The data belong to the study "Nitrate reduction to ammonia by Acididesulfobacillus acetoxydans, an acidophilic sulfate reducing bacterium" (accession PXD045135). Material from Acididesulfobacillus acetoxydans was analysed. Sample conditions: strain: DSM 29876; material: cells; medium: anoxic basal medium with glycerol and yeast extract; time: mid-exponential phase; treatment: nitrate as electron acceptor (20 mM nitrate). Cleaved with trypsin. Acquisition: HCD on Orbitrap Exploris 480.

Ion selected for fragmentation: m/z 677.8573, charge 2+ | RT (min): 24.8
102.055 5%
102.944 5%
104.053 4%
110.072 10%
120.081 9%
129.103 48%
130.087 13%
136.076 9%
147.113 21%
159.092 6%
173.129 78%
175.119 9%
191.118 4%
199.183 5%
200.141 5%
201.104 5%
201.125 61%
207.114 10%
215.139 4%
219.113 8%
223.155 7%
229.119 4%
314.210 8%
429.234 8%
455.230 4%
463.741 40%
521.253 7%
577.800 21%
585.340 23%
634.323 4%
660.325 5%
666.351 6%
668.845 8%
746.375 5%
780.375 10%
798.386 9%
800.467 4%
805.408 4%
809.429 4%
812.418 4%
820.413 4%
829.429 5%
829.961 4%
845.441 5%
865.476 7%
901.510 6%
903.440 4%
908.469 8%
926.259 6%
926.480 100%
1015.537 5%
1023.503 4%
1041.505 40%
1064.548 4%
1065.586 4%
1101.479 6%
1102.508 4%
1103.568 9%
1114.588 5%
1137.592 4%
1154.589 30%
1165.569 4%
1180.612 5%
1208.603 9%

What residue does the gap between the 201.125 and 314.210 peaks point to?
They sit 113.085 apart, and that matches leucine or isoleucine (L/I) (residue mass 113.084).

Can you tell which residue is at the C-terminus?
Lysine, written K.

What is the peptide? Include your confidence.
SLLDPYRFSEK, 99%

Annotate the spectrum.
imm(E): 102.055
imm(F): 120.081
y1-H2O+: 129.103
y1-NH3+: 130.087
imm(Y): 136.076
y1+: 147.113
a2+: 173.129
b2+: 201.125
internal LD: 229.119
b3+: 314.210
b4+: 429.234
y7-NH3++: 455.230
y7++: 463.741
y8++: 521.253
y9++: 577.800
y5+: 666.351
precursor-H2O++: 668.845
internal PYRFSE: 780.375
y6+: 829.429
y7-H2O+: 908.469
y7+: 926.480
y8-H2O+: 1023.503
y8+: 1041.505
y9+: 1154.589
a10+: 1180.612
b10+: 1208.603

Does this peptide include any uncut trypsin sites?
1 missed: after R7.

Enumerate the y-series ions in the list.
y1, y5, y6, y7, y8 and y9.